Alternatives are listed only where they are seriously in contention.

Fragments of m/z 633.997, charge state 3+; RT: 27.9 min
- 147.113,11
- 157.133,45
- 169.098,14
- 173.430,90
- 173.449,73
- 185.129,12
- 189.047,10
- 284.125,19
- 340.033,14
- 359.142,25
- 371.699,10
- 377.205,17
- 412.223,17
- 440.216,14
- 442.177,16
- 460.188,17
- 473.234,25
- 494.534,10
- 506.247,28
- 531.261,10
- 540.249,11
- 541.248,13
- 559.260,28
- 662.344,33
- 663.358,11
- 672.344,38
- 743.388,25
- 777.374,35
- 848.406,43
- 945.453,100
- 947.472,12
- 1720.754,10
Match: AIPNM[+15.9949]TVLVPADGVETEK (secure, 99%)
Modified residues: oxidation on M5
Chemical formula: C82H138N20O29S
Theoretical neutral mass: 1898.9659 Da
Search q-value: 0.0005
Residues whose order the peaks leave open: A1-I2, P3-V7, L8-V9, G13-V14, T16-E17
Fragment assignments: 147.113 y1, 157.133 a2, 169.098 PA internal, 185.129 b2, 284.125 PAD internal, 359.142 PNM[+15.9949] internal, 377.205 y3, 440.216 PADGV internal, 460.188 PNM[+15.9949]T internal, 473.234 y9^2, 506.247 y4, 559.260 PNM[+15.9949]TV internal, 662.344 y6, 672.344 PNM[+15.9949]TVL internal, 743.388 b7, 777.374 y7, 848.406 y8, 945.453 y9

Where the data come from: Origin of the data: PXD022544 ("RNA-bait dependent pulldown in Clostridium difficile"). Sample source (organism): Clostridioides difficile 630. Conditions of this sample: strain: 630; material: cell lysate; extract: RNA-bait pull-down eluate (streptavidin beads). Proteins were cut into peptides with trypsin. Acquired on Orbitrap Fusion with HCD.